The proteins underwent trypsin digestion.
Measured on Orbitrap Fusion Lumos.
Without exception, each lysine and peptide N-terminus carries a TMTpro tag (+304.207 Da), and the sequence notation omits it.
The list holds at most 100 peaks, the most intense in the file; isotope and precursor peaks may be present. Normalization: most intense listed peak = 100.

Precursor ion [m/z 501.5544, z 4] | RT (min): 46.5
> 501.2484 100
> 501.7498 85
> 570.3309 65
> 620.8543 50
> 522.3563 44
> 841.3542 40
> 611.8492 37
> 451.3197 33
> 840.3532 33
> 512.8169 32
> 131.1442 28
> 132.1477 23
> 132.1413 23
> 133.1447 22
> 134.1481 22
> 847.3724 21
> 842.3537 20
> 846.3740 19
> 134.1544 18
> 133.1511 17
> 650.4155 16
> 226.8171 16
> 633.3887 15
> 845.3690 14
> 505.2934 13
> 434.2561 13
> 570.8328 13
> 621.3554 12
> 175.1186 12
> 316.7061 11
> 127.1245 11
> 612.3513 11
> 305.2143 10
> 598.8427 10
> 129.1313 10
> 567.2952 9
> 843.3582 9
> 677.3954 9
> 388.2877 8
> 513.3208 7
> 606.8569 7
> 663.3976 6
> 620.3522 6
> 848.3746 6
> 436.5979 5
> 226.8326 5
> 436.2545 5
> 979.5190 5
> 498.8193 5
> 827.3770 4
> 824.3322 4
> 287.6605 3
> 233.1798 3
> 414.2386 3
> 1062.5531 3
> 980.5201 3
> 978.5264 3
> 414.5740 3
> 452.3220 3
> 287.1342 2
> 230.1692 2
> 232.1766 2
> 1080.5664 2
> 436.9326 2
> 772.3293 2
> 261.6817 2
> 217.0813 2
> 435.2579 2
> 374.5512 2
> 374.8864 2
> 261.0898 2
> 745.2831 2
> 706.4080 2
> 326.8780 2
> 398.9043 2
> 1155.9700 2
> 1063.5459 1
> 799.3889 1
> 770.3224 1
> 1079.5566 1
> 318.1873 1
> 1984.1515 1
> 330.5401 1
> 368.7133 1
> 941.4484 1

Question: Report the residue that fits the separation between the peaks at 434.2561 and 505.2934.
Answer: Observed 71.0373, residue mass 71.0371, matched to alanine (A).

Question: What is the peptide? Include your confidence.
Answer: EASKDTLQAK
Probability correct: 99%

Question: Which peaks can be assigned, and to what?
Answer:
  127.1245 tag reporter
  129.1313 tag reporter
  131.1442 tag reporter
  132.1413 tag reporter
  132.1477 tag reporter
  133.1447 tag reporter
  133.1511 tag reporter
  134.1481 tag reporter
  134.1544 tag reporter
  217.0813 internal DT
  261.6817 y_2^2
  305.2143 cleaved tag
  434.2561 b_1
  435.2579 b_1 iso1
  451.3197 y_1
  452.3220 y_1 iso1
  505.2934 b_2
  512.8169 b_4^2
  513.3208 b_4^2 iso1
  522.3563 y_2
  570.3309 b_5^2
  570.8328 b_5^2 iso1
  611.8492 b_6-H2O^2
  612.3513 b_6-H2O^2 iso1
  620.8543 b_6^2
  621.3554 b_6^2 iso1
  633.3887 y_3-NH3
  650.4155 y_3
  677.3954 b_7^2
  706.4080 internal ASKD

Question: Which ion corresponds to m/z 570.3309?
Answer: m/z 570.3309: b_5^2, the first 5 residues (EASKD), charge 2+.

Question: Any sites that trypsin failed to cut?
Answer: 1, after K4.